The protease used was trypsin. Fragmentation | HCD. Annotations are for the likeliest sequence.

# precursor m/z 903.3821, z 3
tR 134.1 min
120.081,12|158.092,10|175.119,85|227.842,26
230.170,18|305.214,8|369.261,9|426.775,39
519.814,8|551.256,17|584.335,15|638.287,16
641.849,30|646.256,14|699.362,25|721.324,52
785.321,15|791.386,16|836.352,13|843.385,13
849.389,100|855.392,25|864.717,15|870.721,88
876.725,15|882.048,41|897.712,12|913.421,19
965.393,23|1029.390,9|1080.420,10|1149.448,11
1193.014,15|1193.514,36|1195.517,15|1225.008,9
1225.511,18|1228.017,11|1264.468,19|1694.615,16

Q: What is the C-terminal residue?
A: R, arginine.

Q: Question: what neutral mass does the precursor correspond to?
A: 2707.124 Da = 3 × (m/z − 1.00728).

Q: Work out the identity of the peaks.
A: 175.119 [y1 +R]; 551.256 [y4 +NFD]; 638.287 [y5 +S]; 785.321 [y6 +M(ox)]; 1029.390 [y8 +ED]; 369.261 [b1^2 +(tmtpro)-K(tmtpro)]; 426.775 [b2^2 +D]; 519.814 [b3^2 +W]; 584.335 [b4^2 +E]; 641.849 [b5^2 +D]; 699.362 [b6^2 +D]; 158.092 [y1-17]; 721.324 [y6-64]; 836.352 [y7-64]; 965.393 [y8-64]; 1080.420 [y9-64]; 791.386 [b8-98^2]; 913.421 [b10-98^2]; 870.721 [precursor-98^3]; 882.048 [precursor-64^3]; 897.712 [precursor-17^3]; 120.081 [Imm-F]; 305.214 [tag ion]

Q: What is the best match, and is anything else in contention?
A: {"(tmtpro)-K(tmtpro)DWEDDS(ph)DEDM(ox)SNFDR": "99%"}

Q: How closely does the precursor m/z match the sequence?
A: Error +0.1 ppm vs. calculated m/z 903.3820.